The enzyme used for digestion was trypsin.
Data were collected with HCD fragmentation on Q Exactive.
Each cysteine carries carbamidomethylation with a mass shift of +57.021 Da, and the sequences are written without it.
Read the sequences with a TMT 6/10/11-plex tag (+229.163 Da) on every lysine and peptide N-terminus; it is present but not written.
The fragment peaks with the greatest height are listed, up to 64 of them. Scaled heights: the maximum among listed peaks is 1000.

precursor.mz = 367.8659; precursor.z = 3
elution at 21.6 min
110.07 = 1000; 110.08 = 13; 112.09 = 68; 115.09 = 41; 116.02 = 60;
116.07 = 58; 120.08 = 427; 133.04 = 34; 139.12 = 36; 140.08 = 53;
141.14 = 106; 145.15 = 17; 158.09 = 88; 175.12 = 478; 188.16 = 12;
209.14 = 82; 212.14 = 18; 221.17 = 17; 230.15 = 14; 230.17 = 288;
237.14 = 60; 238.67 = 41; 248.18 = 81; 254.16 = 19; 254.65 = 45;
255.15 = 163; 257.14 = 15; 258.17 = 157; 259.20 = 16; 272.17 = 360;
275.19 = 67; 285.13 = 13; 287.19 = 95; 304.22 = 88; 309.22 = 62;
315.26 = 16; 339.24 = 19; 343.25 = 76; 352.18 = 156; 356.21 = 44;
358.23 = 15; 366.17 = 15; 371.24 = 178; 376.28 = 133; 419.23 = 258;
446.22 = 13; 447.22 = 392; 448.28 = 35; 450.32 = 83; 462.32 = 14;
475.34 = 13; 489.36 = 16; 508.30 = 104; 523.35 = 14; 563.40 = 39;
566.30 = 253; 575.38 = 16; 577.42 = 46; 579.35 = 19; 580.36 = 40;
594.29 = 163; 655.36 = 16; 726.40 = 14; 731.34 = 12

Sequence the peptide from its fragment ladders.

Since the precursor at m/z 367.8659 has charge 3+, its neutral mass is 1100.576 Da.

The y ions, taken from the C-terminus, build up from water plus a proton (19.018):
y1 175.12: +156.10 = R
y2 272.17: +97.05 = P
y3 371.24: +99.07 = V
y4 508.30: +137.06 = H
y5 655.36: +147.06 = F
Mass difference, last y ion to MH+: 446.22 = a gap that fits C(+57.02) + G, after taking off the terminal +229.16 (order open)

b ladder as read from the N-terminus, with a proton (1.007) as the base:
b1 287.19: +286.18 = G with the terminal +229.16
b2 447.22: +160.03 = C(+57.02)
b3 594.29: +147.07 = F
b4 731.34: +137.05 = H
Last b ion to whole peptide (MH+, less water): 352.23 = unidentified residues

The matched peptide reads GCFHVPR and has a calculated mass of 1100.575 Da.

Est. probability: 0.99
Peak identities:
- immonium H, 110.07
- immonium R-NH3, 112.09
- immonium F, 120.08
- immonium C(cam), 133.04
- y1-NH3, 158.09
- y1, 175.12
- int HV-CO, 209.14
- whole tag, 230.17
- int HV, 237.14
- y2-H2O, 254.16
- y4^2, 254.65
- y2-NH3, 255.15
- int FH-CO, 257.14
- a1, 259.20
- y2, 272.17
- int FH, 285.13
- b1, 287.19
- b4^2, 366.17
- y3, 371.24
- a2, 419.23
- b2, 447.22
- y4, 508.30
- a3, 566.30
- b3, 594.29
- y5, 655.36
- b4, 731.34